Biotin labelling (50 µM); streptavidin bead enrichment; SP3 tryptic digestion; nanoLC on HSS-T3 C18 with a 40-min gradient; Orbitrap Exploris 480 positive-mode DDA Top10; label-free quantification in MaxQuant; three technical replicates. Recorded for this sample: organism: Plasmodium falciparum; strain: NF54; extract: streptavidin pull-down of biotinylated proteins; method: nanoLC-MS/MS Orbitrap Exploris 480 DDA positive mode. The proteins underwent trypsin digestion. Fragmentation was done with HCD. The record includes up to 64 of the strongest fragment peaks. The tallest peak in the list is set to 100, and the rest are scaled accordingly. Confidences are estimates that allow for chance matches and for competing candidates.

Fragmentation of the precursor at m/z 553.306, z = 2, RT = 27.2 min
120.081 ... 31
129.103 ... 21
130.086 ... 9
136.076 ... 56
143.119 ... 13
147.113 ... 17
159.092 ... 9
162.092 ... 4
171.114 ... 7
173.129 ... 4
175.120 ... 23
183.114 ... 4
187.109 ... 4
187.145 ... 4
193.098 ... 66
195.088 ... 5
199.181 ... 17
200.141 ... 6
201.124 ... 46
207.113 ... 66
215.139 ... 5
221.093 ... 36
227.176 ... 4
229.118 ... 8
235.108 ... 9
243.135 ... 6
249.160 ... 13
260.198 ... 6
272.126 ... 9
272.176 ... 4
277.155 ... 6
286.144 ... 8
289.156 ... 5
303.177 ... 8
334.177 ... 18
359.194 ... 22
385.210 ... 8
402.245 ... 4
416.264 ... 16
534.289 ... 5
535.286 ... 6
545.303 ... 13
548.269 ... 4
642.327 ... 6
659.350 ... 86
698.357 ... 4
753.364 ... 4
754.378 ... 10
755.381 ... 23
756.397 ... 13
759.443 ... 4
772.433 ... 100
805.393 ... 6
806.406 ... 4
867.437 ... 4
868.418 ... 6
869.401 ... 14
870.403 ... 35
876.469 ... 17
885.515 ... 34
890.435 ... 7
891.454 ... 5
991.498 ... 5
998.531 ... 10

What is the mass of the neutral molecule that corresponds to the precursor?
1104.597 Da, obtained as 2 × (m/z − 1.00728).

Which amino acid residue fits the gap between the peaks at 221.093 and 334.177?
Spacing 113.084 -> leucine or isoleucine (L/I), residue mass 113.084.

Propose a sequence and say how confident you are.
GYIINELQR
Probability: 0.99

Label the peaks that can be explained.
772.433 is y6 | 659.350 is y5 | 193.098 is a2 | 136.076 is Imm-Y | 221.093 is b2 | 885.515 is y7 | 175.120 is y1 | 334.177 is b3 | 199.181 is II-CO internal | 416.264 is y3 | 545.303 is y4 | 249.160 is YI-CO internal | 303.177 is y2 | 277.155 is YI internal | 243.135 is EL internal | 642.327 is y5-NH3 | 215.139 is EL-CO internal | 227.176 is II internal